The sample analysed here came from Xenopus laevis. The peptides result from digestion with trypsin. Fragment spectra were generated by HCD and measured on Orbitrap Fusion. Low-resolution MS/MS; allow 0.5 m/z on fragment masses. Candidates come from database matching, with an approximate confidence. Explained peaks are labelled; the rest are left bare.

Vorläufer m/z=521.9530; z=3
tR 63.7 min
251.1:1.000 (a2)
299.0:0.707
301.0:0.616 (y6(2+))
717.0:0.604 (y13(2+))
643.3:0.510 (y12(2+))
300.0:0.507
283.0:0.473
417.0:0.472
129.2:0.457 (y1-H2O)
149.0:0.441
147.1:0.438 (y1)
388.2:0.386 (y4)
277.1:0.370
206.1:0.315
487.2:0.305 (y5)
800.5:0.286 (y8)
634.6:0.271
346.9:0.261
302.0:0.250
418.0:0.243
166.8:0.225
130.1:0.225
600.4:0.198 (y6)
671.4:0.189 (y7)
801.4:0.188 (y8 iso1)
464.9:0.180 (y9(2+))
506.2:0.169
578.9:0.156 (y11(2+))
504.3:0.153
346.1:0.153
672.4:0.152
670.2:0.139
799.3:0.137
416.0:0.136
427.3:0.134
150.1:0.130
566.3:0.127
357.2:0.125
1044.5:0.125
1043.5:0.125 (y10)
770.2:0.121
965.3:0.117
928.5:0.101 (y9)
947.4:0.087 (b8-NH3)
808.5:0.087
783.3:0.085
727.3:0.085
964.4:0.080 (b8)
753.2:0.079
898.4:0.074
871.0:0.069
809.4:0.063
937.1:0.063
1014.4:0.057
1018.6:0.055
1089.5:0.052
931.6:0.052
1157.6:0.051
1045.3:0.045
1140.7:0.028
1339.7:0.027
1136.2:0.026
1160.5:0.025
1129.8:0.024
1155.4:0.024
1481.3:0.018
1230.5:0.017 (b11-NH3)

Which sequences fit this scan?
MFEIDKEAIVAAVK
Match confidence: 99%
Other candidates: n/a

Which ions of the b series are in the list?
b8.